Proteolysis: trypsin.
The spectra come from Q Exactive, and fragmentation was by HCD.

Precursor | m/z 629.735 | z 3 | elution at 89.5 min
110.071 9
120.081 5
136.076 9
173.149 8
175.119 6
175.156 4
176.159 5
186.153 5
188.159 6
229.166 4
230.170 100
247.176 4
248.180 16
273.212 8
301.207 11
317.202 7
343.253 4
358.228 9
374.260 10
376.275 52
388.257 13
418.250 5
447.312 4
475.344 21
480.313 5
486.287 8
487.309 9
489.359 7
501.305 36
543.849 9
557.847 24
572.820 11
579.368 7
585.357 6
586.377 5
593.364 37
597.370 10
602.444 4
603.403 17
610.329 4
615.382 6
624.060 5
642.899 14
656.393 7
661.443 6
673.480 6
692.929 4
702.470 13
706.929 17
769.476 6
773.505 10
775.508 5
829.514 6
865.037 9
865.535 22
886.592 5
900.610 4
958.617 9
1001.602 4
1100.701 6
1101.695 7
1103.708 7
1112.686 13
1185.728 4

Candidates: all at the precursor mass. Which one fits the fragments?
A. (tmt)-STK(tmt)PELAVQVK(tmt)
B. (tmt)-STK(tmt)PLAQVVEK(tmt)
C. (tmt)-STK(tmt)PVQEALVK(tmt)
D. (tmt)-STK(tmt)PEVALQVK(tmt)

Final answer: A, (tmt)-STK(tmt)PELAVQVK(tmt). Counting the matched b and y ions gives 18 for A, 6 for B, 8 for C and 13 for D.

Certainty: 99%
Peak assignments: y1 376.275; y2 475.344; y3 603.403; y4 702.470; y5 773.505; y6 886.592; y8 1112.686; b1 317.202; b2 418.250; b3 775.508; b3(2+) 388.257; b5 1001.602; b5(2+) 501.305; b6(2+) 557.847; b7 1185.728; b7(2+) 593.364; b8(2+) 642.899; b9(2+) 706.929; y3-NH3 586.377; prec-NH3(3+) 624.060; intact tag 230.170